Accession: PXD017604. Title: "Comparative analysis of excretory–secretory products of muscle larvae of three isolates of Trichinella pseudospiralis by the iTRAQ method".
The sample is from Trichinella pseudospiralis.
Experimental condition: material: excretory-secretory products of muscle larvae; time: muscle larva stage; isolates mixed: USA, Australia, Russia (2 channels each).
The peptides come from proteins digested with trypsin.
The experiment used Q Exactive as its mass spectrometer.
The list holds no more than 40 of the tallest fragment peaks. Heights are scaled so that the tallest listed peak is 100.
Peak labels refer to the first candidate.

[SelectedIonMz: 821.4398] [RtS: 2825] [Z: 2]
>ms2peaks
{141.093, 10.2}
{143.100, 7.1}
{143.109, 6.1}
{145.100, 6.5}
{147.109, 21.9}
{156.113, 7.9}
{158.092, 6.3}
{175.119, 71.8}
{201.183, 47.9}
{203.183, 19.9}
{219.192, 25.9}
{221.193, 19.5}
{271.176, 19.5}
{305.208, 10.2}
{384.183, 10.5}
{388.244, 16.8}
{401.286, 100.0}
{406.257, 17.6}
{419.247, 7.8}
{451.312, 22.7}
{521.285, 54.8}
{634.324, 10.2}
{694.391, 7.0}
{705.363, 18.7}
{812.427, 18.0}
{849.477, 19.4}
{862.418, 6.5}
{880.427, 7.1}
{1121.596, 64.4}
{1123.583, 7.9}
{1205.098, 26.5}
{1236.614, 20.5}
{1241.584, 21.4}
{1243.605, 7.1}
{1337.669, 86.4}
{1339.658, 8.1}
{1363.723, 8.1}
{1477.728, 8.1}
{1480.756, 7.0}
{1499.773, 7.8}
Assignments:
175.12	y1+ +R
401.29	y3+ +LL
849.48	y7+
1121.60	y10+ +SGQ
1236.61	y11+ +D
406.26	b1+ +[+304.2054]-T
521.29	b2+ +D
880.43	b6+
1241.58	b9+ +FVD
158.09	y1-NH3+
271.18	y2-NH3+
862.42	b6-H2O+
812.43	precursor-H2O++
Proposed peptides: {"[+304.2054]-TDSGQSFVDLLR": "confident"}
Chemical formula: C64[13C]7H116N19[15N]O24
Precursor error: -1.6 ppm
From protein: Fructose-bisphosphate aldolase (aldo-1, A0A0V1EJJ9)
Location: 103-114
Organism: Trichinella pseudospiralis
Measured neutral mass: 1640.865 Da
Order taken from the database: S3-Q5, F7-D9